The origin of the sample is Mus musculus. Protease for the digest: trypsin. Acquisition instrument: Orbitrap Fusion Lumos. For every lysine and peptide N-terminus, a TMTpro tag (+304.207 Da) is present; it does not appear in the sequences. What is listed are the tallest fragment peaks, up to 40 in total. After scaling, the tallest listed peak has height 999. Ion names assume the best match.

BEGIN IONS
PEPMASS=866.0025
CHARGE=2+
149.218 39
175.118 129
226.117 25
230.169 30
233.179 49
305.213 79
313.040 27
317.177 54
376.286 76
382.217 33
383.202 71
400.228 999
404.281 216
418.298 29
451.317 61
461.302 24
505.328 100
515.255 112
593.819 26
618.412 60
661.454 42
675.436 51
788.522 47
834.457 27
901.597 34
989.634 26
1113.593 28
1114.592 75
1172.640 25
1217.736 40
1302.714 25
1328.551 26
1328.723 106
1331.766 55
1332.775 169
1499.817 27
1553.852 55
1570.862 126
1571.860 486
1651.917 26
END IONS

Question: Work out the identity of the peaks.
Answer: 175.118: y1, 400.228: y3, 515.255: y4, 1113.593: y10, 404.281: b1, 505.328: b2, 618.412: b3, 675.436: b4, 788.522: b5, 901.597: b6, 1331.766: b10, 382.217: y3-H2O, 383.202: y3-NH3, 376.286: a1, 226.117: PQ internal, 305.213: cleaved tag

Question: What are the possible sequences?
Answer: VTIGLLSLDDPQR
Confidence: near certain